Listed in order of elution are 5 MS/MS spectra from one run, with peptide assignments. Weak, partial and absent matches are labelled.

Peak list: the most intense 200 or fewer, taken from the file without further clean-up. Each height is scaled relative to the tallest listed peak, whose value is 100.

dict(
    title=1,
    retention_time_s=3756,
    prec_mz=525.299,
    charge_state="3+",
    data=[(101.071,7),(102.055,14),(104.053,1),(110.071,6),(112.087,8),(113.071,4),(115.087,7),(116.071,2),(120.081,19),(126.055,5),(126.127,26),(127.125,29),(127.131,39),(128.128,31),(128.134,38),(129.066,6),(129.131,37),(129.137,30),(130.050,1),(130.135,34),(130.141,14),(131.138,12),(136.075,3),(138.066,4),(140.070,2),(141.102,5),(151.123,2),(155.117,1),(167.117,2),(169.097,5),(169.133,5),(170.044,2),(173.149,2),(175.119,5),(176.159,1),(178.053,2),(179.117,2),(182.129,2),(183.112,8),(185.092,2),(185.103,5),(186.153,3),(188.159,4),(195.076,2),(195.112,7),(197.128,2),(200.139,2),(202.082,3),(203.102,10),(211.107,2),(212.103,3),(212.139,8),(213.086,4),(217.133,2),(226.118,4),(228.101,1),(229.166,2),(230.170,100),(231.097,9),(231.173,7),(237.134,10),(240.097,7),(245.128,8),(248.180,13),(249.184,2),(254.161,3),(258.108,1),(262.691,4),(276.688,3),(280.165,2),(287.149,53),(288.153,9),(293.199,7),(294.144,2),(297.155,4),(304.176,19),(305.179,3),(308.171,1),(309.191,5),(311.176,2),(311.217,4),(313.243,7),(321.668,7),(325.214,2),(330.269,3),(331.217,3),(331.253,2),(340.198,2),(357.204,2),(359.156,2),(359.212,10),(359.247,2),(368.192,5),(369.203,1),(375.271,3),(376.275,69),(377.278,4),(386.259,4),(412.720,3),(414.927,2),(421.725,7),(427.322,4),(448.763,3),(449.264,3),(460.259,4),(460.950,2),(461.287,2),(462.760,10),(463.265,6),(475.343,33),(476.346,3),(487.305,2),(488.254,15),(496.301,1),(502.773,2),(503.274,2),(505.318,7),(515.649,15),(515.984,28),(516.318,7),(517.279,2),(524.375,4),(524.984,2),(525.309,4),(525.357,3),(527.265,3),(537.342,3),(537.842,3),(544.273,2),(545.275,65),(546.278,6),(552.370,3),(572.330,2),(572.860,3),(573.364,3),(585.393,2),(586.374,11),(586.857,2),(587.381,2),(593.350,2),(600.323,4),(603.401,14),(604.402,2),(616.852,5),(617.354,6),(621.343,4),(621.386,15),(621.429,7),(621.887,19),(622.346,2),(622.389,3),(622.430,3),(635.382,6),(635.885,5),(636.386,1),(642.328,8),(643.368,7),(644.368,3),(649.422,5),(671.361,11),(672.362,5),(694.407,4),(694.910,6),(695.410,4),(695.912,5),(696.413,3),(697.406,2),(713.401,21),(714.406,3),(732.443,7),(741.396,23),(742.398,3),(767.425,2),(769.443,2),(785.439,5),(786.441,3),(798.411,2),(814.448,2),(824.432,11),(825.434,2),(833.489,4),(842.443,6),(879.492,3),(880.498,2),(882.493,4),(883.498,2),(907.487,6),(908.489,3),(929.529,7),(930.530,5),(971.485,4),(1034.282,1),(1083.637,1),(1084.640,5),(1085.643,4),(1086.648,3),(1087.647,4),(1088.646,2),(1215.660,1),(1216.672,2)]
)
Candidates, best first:
  [TMT6plex]-EEGPVTEQVK[TMT6plex] (high, 99%)
Precursor neutral mass: 1572.875 Da
Peak assignments: 230.170 [intact tag], 376.275 [y1], 545.275 [b3], 127.131 [tag reporter], 128.134 [tag reporter], 129.131 [tag reporter], 130.135 [tag reporter], 475.343 [y2], 128.128 [tag reporter], 129.137 [tag reporter], 127.125 [tag reporter], 126.127 [tag reporter], 741.396 [b5], 713.401 [a5], 488.254 [b2], 603.401 [y3], 130.141 [tag reporter], 102.055 [immonium E], 131.138 [tag reporter], 824.432 [b6-H2O], 586.374 [y3-NH3], 359.212 [b1], 642.328 [b4], 101.071 [immonium Q], 231.173 [intact tag+i], 732.443 [y4], 546.278 [b3+i], 842.443 [b6], 460.259 [a2], 377.278 [y1+i], 833.489 [y5], 971.485 [b7], 527.265 [b3-H2O], 331.217 [a1], 742.398 [b5+i], 714.406 [a5+i], 476.346 [y2+i], 585.393 [y3-H2O], 825.434 [b6-H2O+i], 814.448 [a6], 604.402 [y3+i], 359.156 [int TEQ], 359.247 [y1-NH3], 517.279 [a3], 587.381 [y3-NH3+i]

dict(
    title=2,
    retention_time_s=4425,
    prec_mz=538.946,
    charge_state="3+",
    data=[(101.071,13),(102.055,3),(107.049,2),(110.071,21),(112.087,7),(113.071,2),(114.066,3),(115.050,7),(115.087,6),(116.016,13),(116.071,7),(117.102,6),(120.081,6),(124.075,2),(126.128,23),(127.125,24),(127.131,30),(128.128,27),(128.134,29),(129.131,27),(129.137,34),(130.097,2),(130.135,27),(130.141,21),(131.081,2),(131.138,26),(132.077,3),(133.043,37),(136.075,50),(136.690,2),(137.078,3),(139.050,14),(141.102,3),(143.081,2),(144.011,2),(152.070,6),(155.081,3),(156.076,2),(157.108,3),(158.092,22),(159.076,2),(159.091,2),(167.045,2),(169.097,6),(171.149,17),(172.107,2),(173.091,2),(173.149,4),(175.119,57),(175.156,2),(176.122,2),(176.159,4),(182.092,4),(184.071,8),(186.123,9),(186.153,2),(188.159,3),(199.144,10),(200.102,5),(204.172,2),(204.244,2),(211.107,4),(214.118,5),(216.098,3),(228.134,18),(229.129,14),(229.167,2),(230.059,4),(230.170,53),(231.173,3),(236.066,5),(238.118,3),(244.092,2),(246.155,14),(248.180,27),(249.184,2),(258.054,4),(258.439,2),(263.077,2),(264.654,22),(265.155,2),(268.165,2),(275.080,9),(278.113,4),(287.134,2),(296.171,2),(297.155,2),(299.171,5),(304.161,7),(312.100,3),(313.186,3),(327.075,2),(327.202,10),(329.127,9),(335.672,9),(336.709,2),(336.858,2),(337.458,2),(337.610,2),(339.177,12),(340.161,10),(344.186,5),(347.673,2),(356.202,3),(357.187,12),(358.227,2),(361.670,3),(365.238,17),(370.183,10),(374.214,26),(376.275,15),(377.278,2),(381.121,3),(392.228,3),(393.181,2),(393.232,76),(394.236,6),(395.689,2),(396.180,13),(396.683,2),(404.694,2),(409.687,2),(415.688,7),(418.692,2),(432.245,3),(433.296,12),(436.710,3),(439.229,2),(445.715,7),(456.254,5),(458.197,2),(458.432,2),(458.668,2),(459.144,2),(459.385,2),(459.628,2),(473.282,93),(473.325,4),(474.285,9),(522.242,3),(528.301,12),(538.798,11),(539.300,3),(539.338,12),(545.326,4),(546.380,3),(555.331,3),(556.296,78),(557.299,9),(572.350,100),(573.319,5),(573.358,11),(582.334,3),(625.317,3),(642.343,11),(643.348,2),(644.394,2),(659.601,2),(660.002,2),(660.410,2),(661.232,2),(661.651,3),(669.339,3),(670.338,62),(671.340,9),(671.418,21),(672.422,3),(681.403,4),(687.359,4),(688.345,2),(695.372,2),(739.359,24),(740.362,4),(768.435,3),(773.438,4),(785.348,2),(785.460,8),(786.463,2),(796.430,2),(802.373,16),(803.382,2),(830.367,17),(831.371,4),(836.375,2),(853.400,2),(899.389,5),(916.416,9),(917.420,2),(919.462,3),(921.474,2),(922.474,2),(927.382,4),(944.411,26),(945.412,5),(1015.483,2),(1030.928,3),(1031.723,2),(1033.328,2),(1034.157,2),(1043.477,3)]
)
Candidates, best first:
  [TMT6plex]-YYNC[Carbamidomethyl]NVVVQAR (high, 99%)
Precursor neutral mass: 1613.816 Da
Peak assignments: 572.350 [y5], 473.282 [y4], 556.296 [b2], 393.232 [b1], 670.338 [b3], 175.119 [y1], 230.170 [intact tag], 136.075 [immonium Y], 133.043 [immonium C(cam)], 129.137 [tag reporter], 127.131 [tag reporter], 128.134 [tag reporter], 130.135 [tag reporter], 128.128 [tag reporter], 129.131 [tag reporter], 131.138 [tag reporter], 374.214 [y3], 944.411 [b5], 127.125 [tag reporter], 126.128 [tag reporter], 158.092 [y1-NH3], 130.141 [tag reporter], 671.418 [y6], 228.134 [int VQ], 365.238 [a1], 830.367 [b4], 171.149 [int VV-CO], 802.373 [a4], 229.129 [y2-NH3], 246.155 [y2], 101.071 [immonium Q], 357.187 [y3-NH3], 528.301 [a2], 573.358 [y5+i], 642.343 [a3], 199.144 [int VV], 327.202 [int VVQ], 275.080 [int NC[Carbamidomethyl]], 671.340 [b3+i], 186.123 [int NV-CO], 474.285 [y4+i], 916.416 [a5], 557.299 [b2+i], 785.460 [y7], 112.087 [immonium R-NH3], 394.236 [b1+i], 456.254 [y4-NH3], 200.102 [int QA], 945.412 [b5+i], 214.118 [int NV], 299.171 [int VQA], 278.113 [int YN], 927.382 [b5-NH3], 831.371 [b4+i], 231.173 [intact tag+i], 356.202 [y3-H2O], 313.186 [int NVV], 768.435 [y7-NH3], 137.078 [immonium Y+i], 672.422 [y6+i], 157.108 [y1-H2O], 1043.477 [b6], 803.382 [a4+i], 172.107 [int QA-CO], 917.420 [a5+i], 643.348 [a3+i], 176.122 [y1+i], 786.463 [y7+i], 1015.483 [a6]

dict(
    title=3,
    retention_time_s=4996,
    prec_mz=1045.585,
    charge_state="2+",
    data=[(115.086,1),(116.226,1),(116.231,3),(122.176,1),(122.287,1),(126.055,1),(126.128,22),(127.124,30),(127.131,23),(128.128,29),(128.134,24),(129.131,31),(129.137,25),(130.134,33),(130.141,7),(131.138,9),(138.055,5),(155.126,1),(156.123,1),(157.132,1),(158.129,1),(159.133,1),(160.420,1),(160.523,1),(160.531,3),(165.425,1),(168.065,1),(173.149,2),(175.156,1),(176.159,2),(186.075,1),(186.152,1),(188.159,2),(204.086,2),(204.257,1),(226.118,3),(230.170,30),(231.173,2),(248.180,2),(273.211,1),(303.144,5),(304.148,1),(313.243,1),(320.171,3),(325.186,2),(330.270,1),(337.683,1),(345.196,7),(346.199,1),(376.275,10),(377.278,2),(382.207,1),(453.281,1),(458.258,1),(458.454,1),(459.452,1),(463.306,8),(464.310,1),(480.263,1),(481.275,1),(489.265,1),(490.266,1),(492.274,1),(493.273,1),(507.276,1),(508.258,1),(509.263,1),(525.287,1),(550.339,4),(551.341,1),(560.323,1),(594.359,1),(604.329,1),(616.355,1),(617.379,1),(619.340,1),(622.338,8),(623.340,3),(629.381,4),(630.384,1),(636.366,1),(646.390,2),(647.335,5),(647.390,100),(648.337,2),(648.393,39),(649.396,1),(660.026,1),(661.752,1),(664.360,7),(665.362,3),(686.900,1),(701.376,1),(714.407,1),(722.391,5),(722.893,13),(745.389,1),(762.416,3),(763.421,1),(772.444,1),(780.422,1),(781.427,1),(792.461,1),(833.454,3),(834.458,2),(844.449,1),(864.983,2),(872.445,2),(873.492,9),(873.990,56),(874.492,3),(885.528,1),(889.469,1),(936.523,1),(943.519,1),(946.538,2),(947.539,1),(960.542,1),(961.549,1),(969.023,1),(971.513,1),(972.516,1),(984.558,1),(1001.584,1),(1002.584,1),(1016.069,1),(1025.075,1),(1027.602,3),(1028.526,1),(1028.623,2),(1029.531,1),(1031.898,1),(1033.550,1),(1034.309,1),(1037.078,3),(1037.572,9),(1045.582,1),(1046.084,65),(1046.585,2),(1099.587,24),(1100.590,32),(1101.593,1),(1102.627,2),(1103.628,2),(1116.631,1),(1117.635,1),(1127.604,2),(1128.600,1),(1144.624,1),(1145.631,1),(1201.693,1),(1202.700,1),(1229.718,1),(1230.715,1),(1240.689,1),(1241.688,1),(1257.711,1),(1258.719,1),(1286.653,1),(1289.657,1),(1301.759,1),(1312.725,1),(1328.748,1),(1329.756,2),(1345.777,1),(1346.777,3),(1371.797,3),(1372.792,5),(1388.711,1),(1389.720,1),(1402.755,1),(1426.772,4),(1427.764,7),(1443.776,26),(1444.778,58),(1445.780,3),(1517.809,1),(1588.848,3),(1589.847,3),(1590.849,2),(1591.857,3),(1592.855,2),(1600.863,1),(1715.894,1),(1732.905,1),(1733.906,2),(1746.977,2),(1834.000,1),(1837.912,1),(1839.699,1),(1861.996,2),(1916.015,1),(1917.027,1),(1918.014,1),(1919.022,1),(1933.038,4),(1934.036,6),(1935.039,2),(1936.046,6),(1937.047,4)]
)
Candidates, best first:
  [TMT6plex]-DYRPQVGVIADPSSK[TMT6plex] (high, 99%)
Precursor neutral mass: 2089.155 Da
Peak assignments: 647.390 [y4], 648.393 [y4+i], 130.134 [tag reporter], 129.131 [tag reporter], 127.124 [tag reporter], 230.170 [intact tag], 128.128 [tag reporter], 1443.776 [b11], 129.137 [tag reporter], 128.134 [tag reporter], 127.131 [tag reporter], 126.128 [tag reporter], 376.275 [y1], 131.138 [tag reporter], 873.492 [y14^2], 463.306 [y2], 130.141 [tag reporter], 345.196 [b1], 664.360 [b3], 722.391 [b11^2], 647.335 [b3-NH3], 550.339 [y3], 629.381 [y4-H2O], 833.454 [y6], 1037.078 [parent-NH3^2], 762.416 [y5], 665.362 [b3+i], 1027.602 [y8-H2O], 1103.628 [y9+i], 377.278 [y1+i], 231.173 [intact tag+i], 834.458 [y6+i], 1329.756 [y11], 872.445 [b5-NH3], 1102.627 [y9], 648.337 [b3-NH3+i], 325.186 [int PQV], 946.538 [y7], 1127.604 [b8-NH3], 864.983 [y14-NH3^2], 971.513 [b6-NH3], 508.258 [b2], 481.275 [int PQVGV], 1045.582 [parent^2], 763.421 [y5+i], 464.310 [y2+i], 480.263 [a2], 630.384 [y4-H2O+i], 1230.715 [a9+i], 1128.600 [b8-NH3+i], 1117.635 [a8+i], 972.516 [b6-NH3+i], 346.199 [b1+i], 1328.748 [b10], 947.539 [y7+i], 551.341 [y3+i], 745.389 [y5-NH3], 636.366 [a3], 1229.718 [a9], 382.207 [int PQVG], 594.359 [int PQVGVI], 1116.631 [a8], 1312.725 [y11-NH3], 1145.631 [b8+i], 1028.526 [b7-NH3], 509.263 [b2+i], 649.396 [y4+2i], 1201.693 [y10], 1257.711 [b9], 1240.689 [b9-NH3], 1144.624 [b8], 1202.700 [y10+i], 889.469 [b5]

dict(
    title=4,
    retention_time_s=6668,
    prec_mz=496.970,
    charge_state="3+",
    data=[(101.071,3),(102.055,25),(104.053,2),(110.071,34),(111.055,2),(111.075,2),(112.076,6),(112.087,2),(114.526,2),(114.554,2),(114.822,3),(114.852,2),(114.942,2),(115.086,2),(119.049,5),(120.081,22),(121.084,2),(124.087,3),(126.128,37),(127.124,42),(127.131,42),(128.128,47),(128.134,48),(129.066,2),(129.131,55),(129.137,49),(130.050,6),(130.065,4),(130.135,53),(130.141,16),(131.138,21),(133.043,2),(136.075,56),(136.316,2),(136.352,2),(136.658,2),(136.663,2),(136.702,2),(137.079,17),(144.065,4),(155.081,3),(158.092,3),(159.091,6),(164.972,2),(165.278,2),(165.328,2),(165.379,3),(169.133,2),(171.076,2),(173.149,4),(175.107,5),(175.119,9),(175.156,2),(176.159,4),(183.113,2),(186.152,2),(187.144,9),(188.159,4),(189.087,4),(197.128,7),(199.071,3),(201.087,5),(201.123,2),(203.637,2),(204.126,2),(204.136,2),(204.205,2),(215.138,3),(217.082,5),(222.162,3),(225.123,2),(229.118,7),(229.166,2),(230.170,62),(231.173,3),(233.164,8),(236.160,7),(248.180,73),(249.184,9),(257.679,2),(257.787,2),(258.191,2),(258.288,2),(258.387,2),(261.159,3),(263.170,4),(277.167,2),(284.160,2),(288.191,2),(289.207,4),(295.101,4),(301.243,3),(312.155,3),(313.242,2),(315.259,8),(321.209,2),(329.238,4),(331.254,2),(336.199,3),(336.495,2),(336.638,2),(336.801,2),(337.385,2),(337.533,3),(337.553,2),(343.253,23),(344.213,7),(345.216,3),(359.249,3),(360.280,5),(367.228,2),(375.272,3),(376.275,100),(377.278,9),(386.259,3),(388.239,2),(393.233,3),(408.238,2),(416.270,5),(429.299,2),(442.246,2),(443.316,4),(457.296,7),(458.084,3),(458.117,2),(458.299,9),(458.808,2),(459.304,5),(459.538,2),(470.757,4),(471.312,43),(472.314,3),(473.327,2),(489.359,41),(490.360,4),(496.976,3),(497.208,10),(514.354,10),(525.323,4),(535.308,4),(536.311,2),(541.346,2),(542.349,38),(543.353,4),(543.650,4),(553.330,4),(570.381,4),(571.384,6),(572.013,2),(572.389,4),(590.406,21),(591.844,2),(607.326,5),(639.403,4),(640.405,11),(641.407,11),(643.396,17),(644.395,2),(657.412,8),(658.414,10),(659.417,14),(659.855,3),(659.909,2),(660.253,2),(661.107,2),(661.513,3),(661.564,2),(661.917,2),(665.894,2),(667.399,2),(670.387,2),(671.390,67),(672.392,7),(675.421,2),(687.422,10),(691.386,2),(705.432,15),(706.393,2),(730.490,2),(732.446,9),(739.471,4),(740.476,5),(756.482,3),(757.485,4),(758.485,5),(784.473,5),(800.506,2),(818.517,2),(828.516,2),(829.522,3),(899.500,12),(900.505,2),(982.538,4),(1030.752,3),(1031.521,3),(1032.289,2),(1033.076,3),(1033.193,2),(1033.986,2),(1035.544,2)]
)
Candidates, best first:
  [TMT6plex]-LQAEIDTLK[TMT6plex] (high, 99%)
Precursor neutral mass: 1487.888 Da
Peak assignments: 376.275 [y1], 671.390 [b4], 230.170 [intact tag], 129.131 [tag reporter], 130.135 [tag reporter], 129.137 [tag reporter], 128.134 [tag reporter], 128.128 [tag reporter], 471.312 [b2], 127.131 [tag reporter], 127.124 [tag reporter], 489.359 [y2], 542.349 [b3], 126.128 [tag reporter], 102.055 [immonium E], 343.253 [b1], 590.406 [y3], 131.138 [tag reporter], 643.396 [a4], 130.141 [tag reporter], 705.432 [y4], 899.500 [b6], 687.422 [y4-H2O], 514.354 [a3], 377.278 [y1+i], 315.259 [a1], 344.213 [y4-H2O^2], 672.392 [b4+i], 784.473 [b5], 443.316 [a2], 490.360 [y2+i], 525.323 [b3-NH3], 982.538 [b7-H2O], 543.353 [b3+i], 231.173 [intact tag+i], 359.249 [y1-NH3], 472.314 [b2+i], 756.482 [a5], 101.071 [immonium Q], 644.395 [a4+i], 818.517 [y5], 900.505 [b6+i], 800.506 [y5-H2O]

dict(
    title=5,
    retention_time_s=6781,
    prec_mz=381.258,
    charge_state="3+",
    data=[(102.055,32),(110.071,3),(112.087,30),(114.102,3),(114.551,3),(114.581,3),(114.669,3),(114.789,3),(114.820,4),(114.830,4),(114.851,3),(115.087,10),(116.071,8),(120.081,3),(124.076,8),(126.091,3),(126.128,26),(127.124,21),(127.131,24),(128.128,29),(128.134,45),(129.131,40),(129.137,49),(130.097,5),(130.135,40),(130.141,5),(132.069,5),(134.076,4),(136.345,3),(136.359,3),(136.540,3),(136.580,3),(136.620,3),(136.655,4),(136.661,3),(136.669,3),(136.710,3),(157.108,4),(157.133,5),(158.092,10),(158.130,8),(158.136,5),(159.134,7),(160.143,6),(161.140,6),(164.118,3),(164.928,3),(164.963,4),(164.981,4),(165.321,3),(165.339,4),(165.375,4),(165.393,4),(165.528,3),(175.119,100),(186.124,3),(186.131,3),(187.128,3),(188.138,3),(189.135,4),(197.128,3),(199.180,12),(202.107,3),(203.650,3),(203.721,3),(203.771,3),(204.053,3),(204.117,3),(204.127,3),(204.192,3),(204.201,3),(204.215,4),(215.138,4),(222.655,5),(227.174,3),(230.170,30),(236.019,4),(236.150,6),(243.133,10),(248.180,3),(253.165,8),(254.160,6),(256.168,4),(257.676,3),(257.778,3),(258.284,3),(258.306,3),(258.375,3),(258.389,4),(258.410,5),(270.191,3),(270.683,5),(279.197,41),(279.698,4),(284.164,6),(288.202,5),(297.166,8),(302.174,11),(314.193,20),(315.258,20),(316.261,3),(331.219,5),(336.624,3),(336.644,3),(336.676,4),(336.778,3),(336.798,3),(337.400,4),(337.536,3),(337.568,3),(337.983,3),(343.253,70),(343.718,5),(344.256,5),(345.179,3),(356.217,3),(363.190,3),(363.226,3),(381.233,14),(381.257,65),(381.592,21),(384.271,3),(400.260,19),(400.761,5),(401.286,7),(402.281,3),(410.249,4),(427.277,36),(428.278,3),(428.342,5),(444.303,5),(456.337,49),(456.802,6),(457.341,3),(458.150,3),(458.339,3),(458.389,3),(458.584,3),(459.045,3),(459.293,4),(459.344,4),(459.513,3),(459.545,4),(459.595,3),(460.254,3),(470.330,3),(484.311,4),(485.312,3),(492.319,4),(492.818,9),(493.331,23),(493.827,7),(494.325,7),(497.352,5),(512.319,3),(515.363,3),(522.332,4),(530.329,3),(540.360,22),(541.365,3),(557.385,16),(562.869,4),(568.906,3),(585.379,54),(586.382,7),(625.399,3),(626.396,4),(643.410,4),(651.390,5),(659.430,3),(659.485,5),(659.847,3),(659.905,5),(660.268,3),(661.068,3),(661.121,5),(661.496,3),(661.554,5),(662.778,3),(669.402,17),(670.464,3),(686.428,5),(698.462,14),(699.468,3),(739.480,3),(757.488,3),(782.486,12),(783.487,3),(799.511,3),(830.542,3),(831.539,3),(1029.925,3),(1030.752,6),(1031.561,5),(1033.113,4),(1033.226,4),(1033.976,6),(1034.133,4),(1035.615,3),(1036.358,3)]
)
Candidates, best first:
  [TMT6plex]-LLELIRR (very low, 35%)
  [TMT6plex]-LLEILRR (very low, 30%)
  [TMT6plex]-LIELLRR (very low, 30%)
I/L variants: identical fragment masses.
Precursor neutral mass: 1140.752 Da
Peak assignments for the leading candidate: 175.119 [y1], 343.253 [b1], 381.257 [parent^3], 585.379 [b3], 456.337 [b2], 129.137 [tag reporter], 128.134 [tag reporter], 279.197 [y4^2], 130.135 [tag reporter], 129.131 [tag reporter], 427.277 [y3-NH3], 102.055 [immonium E], 112.087 [immonium R-NH3], 230.170 [intact tag], 128.128 [tag reporter], 126.128 [tag reporter], 127.131 [tag reporter], 540.360 [y4-NH3], 127.124 [tag reporter], 381.592 [parent^3+i], 315.258 [a1], 314.193 [y2-NH3], 400.260 [y6^2], 669.402 [y5-NH3], 557.385 [y4], 698.462 [b4], 199.180 [int LI-CO], 782.486 [y6-NH3], 243.133 [int LE], 158.092 [y1-NH3], 586.382 [b3+i], 331.219 [y2], 444.303 [y3], 400.761 [y6^2+i], 343.718 [y5^2], 270.683 [y4-NH3^2], 222.655 [y3^2], 344.256 [b1+i], 130.141 [tag reporter], 686.428 [y5], 428.342 [a2], 157.108 [y1-H2O], 215.138 [int LE-CO], 279.698 [y4^2+i], 457.341 [b2+i], 428.278 [y3-NH3+i], 799.511 [y6], 356.217 [int LEL], 227.174 [int LI], 783.487 [y6-NH3+i], 670.464 [a4], 316.261 [a1+i], 270.191 [int IR], 699.468 [b4+i], 512.319 [int ELIR], 541.365 [y4-NH3+i]

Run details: Biological source: Mus musculus. The proteins were cleaved with trypsin. Which instrument and fragmentation? Q Exactive and HCD.